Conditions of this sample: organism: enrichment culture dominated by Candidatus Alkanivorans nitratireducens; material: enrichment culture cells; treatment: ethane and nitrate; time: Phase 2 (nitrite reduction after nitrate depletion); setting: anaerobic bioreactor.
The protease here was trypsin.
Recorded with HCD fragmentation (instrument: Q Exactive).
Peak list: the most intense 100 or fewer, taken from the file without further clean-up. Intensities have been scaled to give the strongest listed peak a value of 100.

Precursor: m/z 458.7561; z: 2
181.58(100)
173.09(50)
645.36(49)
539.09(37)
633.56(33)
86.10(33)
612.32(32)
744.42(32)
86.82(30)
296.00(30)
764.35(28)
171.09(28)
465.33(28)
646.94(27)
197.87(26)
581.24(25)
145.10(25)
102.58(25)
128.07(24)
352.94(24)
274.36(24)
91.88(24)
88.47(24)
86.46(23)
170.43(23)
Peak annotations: 86.10 = imm(L/I); 145.10 = a2; 173.09 = b2; 645.36 = y5; 744.42 = y6
Top candidate: ATVQELQK
Assignment confidence: 30%
Next best: none close
Measured neutral mass: 915.498 Da